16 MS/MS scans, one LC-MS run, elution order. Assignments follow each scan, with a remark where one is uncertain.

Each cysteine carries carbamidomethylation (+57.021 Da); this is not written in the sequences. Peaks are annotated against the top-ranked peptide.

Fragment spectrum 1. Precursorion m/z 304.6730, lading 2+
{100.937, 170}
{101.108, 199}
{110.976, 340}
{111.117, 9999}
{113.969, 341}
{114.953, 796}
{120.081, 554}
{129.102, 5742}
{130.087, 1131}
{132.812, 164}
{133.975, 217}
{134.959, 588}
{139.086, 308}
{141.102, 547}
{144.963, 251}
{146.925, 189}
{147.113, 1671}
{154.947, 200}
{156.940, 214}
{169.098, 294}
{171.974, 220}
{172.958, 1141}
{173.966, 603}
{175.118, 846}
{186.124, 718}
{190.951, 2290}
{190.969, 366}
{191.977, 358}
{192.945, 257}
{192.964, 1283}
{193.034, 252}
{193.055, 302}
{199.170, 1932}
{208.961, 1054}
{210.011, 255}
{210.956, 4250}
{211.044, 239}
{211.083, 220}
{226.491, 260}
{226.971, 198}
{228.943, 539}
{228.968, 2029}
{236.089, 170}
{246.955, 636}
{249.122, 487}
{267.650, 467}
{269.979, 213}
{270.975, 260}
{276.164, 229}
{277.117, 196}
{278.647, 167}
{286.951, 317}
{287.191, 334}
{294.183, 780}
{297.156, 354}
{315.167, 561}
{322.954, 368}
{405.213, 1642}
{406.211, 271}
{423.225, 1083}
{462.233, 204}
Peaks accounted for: no ion series assigned
What it could be: no confident match

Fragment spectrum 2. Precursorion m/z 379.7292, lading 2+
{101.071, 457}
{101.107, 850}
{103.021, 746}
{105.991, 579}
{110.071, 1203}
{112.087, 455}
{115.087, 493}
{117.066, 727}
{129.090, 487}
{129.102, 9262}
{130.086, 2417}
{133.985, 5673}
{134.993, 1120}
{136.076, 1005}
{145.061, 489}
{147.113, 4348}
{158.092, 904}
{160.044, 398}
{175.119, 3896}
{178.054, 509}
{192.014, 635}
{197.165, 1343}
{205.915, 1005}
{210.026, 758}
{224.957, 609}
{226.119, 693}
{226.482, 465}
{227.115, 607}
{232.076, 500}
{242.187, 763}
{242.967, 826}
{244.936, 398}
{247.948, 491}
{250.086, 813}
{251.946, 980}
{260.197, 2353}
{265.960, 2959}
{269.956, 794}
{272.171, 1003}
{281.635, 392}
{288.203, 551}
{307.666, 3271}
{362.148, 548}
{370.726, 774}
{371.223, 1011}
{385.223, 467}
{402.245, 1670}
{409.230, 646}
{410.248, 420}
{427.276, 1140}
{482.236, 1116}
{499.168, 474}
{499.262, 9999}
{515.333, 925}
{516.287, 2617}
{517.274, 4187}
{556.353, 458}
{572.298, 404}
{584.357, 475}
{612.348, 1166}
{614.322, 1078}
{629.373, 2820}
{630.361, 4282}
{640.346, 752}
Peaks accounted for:
* 175.119 = y(1)
* 402.245 = y(4)
* 517.274 = y(5)
* 630.361 = y(6)
* 242.187 = b(2)
* 158.092 = y(1)-NH3
* 385.223 = y(4)-NH3
* 499.262 = y(5)-H2O
* 612.348 = y(6)-H2O
* 101.107 = a(1)
* 370.726 = precursor-H2O++
* 112.087 = imm R-NH3
What it could be:
1. KLDIGGR [70%]

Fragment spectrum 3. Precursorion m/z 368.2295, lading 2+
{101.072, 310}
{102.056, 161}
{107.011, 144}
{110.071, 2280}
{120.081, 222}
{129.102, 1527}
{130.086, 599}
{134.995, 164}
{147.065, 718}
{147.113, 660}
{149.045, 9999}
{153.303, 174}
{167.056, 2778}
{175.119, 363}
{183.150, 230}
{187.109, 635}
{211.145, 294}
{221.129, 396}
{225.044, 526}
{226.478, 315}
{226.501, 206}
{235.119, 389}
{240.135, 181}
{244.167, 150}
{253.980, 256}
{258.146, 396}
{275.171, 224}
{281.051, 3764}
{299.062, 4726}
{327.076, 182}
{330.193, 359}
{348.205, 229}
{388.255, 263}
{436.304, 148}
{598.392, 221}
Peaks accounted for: no ion series assigned
What it could be: unknown

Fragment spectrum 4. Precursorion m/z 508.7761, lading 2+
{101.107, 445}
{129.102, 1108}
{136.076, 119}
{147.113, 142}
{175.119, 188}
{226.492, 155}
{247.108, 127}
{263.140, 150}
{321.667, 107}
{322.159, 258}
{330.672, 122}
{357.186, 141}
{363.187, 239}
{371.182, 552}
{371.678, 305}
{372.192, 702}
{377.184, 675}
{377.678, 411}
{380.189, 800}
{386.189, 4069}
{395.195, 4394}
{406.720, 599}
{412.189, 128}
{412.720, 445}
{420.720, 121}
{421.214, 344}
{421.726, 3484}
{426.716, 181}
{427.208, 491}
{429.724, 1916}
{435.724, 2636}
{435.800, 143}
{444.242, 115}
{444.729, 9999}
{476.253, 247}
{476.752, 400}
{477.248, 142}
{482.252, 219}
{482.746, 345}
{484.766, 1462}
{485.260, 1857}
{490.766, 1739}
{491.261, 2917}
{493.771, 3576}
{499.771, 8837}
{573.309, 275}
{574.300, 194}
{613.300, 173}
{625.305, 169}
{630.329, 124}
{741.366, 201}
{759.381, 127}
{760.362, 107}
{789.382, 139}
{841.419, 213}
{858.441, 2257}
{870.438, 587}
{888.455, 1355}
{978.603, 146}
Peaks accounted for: no ion series assigned
What it could be: unknown

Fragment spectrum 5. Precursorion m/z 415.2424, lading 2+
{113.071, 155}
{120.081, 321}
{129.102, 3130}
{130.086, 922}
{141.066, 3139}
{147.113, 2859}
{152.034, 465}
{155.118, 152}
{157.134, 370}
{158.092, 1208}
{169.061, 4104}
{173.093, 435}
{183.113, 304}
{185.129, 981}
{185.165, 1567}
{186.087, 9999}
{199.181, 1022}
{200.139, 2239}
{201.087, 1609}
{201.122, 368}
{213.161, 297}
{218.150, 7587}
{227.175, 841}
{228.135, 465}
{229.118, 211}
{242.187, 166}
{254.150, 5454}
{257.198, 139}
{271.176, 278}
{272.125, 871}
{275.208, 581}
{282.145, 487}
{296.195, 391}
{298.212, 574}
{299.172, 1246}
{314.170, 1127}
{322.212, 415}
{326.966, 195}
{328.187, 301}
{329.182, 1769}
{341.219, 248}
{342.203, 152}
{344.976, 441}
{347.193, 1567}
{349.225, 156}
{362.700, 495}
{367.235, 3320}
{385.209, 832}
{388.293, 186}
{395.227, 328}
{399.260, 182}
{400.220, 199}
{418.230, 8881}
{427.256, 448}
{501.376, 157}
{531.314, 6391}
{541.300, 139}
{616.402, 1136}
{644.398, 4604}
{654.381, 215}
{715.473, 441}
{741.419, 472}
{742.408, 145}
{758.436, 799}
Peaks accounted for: no ion series assigned
What it could be: unknown

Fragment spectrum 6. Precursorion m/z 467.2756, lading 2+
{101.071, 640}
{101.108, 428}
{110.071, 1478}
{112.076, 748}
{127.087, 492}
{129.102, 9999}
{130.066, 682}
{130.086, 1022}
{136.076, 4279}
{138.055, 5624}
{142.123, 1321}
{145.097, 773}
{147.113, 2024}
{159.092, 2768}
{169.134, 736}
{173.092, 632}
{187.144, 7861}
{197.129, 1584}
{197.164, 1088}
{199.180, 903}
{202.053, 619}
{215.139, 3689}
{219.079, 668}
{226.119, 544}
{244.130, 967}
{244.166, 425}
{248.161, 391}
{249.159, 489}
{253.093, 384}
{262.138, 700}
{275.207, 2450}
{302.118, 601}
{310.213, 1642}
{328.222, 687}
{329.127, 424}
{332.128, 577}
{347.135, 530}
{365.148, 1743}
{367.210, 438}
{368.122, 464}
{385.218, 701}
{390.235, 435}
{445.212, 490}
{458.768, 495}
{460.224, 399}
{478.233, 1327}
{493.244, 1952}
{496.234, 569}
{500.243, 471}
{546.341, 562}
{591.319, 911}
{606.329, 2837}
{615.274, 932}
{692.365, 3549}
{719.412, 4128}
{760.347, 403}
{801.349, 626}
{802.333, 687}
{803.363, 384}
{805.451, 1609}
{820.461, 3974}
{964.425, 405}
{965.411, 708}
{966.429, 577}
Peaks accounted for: no ion series assigned
What it could be: unknown

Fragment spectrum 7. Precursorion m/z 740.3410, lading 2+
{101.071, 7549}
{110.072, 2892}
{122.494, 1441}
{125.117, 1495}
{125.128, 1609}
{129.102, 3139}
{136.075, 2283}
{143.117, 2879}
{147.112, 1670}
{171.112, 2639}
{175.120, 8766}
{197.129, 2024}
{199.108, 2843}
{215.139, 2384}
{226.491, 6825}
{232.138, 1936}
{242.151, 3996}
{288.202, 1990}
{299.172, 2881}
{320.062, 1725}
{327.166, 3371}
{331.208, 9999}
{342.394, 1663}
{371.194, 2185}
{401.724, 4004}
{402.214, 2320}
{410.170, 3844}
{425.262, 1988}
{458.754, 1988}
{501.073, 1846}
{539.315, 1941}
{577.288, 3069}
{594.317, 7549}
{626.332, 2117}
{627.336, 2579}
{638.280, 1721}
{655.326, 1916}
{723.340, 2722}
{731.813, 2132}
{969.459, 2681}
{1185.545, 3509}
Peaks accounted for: no ion series assigned
What it could be: no peptide assigned

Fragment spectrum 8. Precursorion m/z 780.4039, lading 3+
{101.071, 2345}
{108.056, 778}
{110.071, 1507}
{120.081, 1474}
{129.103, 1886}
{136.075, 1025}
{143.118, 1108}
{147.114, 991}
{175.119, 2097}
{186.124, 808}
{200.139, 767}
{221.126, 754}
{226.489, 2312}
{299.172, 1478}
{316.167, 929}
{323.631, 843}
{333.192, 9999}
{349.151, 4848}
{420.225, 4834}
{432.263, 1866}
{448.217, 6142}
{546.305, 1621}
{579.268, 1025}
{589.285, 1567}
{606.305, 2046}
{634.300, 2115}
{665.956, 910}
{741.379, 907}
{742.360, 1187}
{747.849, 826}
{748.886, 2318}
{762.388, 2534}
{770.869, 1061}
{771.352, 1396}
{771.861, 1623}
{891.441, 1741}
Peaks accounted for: no ion series assigned
What it could be: not identified

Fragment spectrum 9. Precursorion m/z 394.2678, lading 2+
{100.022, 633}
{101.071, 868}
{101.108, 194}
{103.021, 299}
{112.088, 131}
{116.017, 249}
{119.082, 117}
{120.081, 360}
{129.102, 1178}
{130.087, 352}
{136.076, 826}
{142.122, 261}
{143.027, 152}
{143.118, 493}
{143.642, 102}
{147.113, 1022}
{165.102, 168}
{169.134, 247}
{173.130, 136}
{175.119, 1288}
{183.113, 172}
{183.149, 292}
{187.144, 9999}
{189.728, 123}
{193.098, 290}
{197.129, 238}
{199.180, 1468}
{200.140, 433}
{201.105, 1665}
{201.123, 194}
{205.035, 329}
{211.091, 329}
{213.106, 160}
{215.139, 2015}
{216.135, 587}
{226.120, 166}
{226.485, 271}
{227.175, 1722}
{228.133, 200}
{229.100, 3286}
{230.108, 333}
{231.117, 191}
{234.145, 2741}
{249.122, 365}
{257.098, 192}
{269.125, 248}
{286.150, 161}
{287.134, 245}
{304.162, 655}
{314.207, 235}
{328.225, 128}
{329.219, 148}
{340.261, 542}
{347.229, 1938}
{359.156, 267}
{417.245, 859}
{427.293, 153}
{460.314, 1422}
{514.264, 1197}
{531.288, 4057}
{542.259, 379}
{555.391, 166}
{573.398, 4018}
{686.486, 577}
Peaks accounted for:
* 147.113 = y(1)
* 234.145 = y(2)
* 347.229 = y(3)
* 460.314 = y(4)
* 573.398 = y(5)
* 215.139 = b(2)
* 328.225 = b(3)
* 129.102 = y(1)-H2O
* 130.087 = y(1)-NH3
* 216.135 = y(2)-H2O
* 329.219 = y(3)-H2O
* 555.391 = y(5)-H2O
* 197.129 = b(2)-H2O
* 187.144 = a(2)
* 173.130 = internal LS-CO
* 183.113 = internal LS-H2O
* 199.180 = internal LL-CO
* 201.123 = internal LS
* 227.175 = internal LL
* 314.207 = internal LLS
* 340.261 = internal LLL
* 427.293 = internal LLLS
* 101.108 = imm K
What it could be:
1. LTLLLSK [75%]

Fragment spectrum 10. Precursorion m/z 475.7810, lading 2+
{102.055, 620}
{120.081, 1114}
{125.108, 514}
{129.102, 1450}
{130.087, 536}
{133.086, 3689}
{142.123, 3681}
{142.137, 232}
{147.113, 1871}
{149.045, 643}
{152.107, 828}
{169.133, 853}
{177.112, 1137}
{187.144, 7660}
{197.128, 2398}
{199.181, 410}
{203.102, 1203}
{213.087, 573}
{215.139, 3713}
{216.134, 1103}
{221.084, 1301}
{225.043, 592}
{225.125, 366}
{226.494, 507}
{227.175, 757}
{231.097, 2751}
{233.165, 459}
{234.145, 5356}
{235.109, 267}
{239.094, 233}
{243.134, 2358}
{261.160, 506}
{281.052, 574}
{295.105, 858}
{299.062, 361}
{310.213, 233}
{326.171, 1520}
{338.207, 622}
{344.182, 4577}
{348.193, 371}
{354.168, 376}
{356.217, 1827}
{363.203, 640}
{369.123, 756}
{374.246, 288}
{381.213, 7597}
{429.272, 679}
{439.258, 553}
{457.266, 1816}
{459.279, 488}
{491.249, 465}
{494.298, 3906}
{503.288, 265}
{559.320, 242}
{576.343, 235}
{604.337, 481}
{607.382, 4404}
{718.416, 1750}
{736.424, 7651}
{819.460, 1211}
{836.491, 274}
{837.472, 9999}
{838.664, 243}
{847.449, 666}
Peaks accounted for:
* 147.113 = y(1)
* 494.298 = y(4)
* 607.382 = y(5)
* 231.097 = b(2)
* 344.182 = b(3)
* 457.266 = b(4)
* 129.102 = y(1)-H2O
* 130.087 = y(1)-NH3
* 213.087 = b(2)-H2O
* 326.171 = b(3)-H2O
* 439.258 = b(4)-H2O
* 203.102 = a(2)
* 429.272 = a(4)
* 338.207 = internal ELI-H2O
* 348.193 = internal ISF
* 356.217 = internal ELI
* 102.055 = imm E
* 120.081 = imm F
What it could be:
1. TELISFLK [55%]

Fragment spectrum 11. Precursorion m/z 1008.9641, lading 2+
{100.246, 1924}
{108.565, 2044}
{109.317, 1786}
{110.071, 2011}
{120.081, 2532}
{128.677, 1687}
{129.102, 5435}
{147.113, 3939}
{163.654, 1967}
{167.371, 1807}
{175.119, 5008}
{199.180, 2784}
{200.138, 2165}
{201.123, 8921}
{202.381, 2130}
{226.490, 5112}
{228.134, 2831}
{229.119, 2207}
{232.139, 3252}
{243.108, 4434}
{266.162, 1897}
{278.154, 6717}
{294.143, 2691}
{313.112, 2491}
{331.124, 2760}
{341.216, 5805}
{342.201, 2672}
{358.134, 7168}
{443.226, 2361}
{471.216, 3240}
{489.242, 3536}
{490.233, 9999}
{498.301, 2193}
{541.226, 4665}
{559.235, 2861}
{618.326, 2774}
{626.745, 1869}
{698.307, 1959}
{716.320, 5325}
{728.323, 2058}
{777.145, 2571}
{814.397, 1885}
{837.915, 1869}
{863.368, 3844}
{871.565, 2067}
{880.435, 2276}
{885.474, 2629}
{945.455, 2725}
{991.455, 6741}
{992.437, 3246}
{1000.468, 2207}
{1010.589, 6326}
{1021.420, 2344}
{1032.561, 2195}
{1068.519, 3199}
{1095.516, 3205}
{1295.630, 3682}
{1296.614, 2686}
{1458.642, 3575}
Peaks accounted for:
* 147.113 = y(1)
* 278.154 = y(2)
* 490.233 = y(4)
* 618.326 = y(5)
* 1095.516 = y(9)
* 1295.630 = y(11)
* 229.119 = b(2)
* 559.235 = b(5)
* 129.102 = y(1)-H2O
* 541.226 = b(5)-H2O
* 201.123 = a(2)
* 313.112 = internal DNT-H2O
* 331.124 = internal DNT
* 120.081 = imm F
What it could be:
1. DIDNTYSINESFKPDMK [99%]
PTMs: none | Chemical formula: C87H133N21O32S | Bond coverage: 8 of 16 | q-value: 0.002

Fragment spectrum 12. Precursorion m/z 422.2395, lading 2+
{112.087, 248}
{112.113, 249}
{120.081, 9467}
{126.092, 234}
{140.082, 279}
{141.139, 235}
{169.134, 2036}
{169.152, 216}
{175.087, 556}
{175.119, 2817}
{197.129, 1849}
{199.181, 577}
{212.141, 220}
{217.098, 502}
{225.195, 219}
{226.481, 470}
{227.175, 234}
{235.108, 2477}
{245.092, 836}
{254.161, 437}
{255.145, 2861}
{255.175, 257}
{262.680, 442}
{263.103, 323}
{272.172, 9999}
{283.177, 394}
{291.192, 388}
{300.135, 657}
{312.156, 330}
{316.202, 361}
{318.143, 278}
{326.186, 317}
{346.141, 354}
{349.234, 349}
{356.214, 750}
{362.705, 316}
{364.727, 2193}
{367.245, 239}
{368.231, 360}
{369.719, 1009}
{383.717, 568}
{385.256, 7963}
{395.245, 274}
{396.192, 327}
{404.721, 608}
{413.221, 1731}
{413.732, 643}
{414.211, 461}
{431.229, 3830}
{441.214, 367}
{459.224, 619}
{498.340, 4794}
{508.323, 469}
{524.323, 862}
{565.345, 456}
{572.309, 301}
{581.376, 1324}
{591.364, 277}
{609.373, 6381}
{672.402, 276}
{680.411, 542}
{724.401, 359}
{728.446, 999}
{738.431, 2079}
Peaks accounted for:
* 175.119 = y(1)
* 272.172 = y(2)
* 385.256 = y(3)
* 498.340 = y(4)
* 728.446 = y(6)
* 364.727 = y(6)++
* 346.141 = b(3)
* 459.224 = b(4)
* 572.309 = b(5)
* 254.161 = y(2)-H2O
* 255.145 = y(2)-NH3
* 367.245 = y(3)-H2O
* 368.231 = y(3)-NH3
* 356.214 = y(6)-NH3++
* 441.214 = b(4)-H2O
* 318.143 = a(3)
* 431.229 = a(4)
* 413.732 = precursor-NH3++
* 199.181 = internal LL-CO
* 227.175 = internal LL
* 112.087 = imm R-NH3
What it could be:
1. DMVLLPR [20%]
2. DMVLPLR [10%]

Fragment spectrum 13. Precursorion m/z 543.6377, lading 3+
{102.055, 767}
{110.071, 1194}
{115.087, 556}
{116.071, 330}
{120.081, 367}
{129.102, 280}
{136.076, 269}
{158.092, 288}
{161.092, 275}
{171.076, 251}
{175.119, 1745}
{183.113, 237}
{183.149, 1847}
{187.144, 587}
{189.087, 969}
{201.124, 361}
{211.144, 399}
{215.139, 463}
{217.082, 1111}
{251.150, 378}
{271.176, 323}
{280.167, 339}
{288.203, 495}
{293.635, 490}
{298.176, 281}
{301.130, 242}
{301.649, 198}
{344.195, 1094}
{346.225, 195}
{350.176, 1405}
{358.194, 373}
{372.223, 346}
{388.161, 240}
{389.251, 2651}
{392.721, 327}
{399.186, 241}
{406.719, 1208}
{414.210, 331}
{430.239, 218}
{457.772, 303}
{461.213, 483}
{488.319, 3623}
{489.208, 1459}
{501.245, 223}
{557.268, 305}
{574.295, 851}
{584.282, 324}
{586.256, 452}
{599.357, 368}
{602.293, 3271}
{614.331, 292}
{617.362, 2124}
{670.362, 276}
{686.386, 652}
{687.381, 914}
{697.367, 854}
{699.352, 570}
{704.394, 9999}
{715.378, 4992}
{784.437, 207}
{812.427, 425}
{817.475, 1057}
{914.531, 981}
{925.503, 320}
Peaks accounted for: no ion series assigned
What it could be: not identified

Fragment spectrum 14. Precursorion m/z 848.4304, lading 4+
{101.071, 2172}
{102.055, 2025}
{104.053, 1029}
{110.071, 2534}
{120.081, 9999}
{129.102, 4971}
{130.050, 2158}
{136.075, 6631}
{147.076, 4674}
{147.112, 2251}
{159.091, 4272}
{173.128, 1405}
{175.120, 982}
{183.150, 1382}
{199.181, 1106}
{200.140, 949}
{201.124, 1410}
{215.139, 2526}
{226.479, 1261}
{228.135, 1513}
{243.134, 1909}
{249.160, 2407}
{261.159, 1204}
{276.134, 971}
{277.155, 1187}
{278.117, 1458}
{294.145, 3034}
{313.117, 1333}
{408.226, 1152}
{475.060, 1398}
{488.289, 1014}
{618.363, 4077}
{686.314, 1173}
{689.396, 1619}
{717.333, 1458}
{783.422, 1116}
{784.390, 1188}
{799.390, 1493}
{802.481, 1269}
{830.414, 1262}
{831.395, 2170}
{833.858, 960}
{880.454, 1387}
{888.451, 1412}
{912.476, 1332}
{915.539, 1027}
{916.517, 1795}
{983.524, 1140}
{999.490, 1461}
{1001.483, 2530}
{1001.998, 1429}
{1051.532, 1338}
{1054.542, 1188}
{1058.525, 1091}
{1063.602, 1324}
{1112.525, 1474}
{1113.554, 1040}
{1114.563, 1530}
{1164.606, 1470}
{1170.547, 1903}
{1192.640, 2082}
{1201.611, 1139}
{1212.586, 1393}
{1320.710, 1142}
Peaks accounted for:
* 147.112 = y(1)
* 686.314 = y(6)
* 799.390 = y(7)
* 912.476 = y(8)
* 983.524 = y(9)
* 1054.542 = y(10)
* 1201.611 = y(11)
* 277.155 = b(2)
* 1164.606 = b(10)
* 1058.525 = b(29)+++
* 129.102 = y(1)-H2O
* 200.140 = y(2)-H2O
* 201.124 = y(2)-NH3
* 249.160 = a(2)
* 228.135 = internal VAG
* 276.134 = internal AGF
* 101.071 = imm Q
* 102.055 = imm E
* 110.071 = imm H
* 120.081 = imm F
* 136.075 = imm Y
What it could be:
1. LYYDGKPVDLPPQAEEVAGFFAALLESDHAK [90%]
PTMs: none | Chemical formula: C157H232N36O48 | Bond coverage: 10 of 30 | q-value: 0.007

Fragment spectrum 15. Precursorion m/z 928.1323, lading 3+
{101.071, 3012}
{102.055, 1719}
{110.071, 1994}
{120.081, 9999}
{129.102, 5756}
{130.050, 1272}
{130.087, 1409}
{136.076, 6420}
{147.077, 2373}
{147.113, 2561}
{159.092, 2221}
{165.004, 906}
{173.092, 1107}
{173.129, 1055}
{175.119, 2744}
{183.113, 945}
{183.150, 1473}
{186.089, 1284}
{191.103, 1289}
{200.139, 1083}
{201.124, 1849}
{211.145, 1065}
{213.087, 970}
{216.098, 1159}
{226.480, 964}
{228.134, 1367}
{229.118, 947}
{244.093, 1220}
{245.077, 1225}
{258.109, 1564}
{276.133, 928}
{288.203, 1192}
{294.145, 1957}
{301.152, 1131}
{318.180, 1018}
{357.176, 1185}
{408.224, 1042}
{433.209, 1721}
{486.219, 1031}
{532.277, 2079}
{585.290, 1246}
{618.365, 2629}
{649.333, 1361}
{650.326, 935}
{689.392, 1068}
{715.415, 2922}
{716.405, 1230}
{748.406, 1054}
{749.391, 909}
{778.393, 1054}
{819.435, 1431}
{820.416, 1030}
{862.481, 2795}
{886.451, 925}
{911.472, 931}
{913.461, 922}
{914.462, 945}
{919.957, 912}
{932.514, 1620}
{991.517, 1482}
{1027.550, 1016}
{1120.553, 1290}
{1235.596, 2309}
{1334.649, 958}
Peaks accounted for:
* 175.119 = y(1)
* 288.203 = y(2)
* 715.415 = y(6)
* 862.481 = y(7)
* 991.517 = y(8)
* 1120.553 = y(9)
* 1235.596 = y(10)
* 1334.649 = y(11)
* 433.209 = b(4)
* 532.277 = b(5)
* 318.180 = internal FGL
* 357.176 = internal VQE
* 101.071 = imm Q
* 102.055 = imm E
* 120.081 = imm F
What it could be:
1. VADFVVFGLSGVQEVDEEFGEQIIR [90%]
PTMs: none | Chemical formula: C126H192N30O41 | Bond coverage: 10 of 24 | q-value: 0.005

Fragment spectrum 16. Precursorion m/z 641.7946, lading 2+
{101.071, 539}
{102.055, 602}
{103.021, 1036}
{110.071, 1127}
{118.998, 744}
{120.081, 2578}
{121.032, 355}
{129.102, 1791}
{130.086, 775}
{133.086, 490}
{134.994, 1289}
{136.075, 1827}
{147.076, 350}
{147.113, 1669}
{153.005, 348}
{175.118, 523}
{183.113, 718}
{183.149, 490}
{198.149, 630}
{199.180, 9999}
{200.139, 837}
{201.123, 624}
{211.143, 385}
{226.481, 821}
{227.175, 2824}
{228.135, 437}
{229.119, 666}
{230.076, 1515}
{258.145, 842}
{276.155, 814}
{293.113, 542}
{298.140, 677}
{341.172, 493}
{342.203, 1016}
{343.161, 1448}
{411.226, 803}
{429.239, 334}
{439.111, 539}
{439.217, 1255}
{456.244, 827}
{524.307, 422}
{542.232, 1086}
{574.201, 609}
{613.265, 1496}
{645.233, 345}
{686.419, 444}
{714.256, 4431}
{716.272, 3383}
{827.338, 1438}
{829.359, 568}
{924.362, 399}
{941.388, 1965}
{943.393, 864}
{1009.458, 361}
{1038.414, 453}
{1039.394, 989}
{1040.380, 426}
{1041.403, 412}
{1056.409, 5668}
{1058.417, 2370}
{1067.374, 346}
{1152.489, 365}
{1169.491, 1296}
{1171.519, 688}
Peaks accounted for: no ion series assigned
What it could be: none found

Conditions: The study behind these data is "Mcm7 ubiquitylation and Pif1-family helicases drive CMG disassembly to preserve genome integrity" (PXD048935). The sample was taken from Saccharomyces cerevisiae. The study asks which proteins partner with the F-box protein Dia2 of the SCF-Dia2 ubiquitin ligase in budding yeast, and which partners depend on the Dia2 TPR domain. Protein A-tagged Dia2 or Dia2∆TPR was immunoprecipitated from S-phase cell extracts. Controls were TAP tag alone and TAP-tagged Sld5 of the CMG helicase. IgG bead immunoprecipitation from S-phase yeast extracts; SDS-PAGE on 4-12% Bis-Tris gels; each lane cut into 40 slices, trypsin digested (GeLC40); LC-MS/MS on Orbitrap Exploris 480; Scaffold analysis. Sample conditions: strain: W303 background; material: cell extract immunoprecipitate; time: mid S-phase; extract: IgG immunoprecipitation, gel lane cut into 40 slices. Cleaved with trypsin. Which instrument? Orbitrap Exploris 480.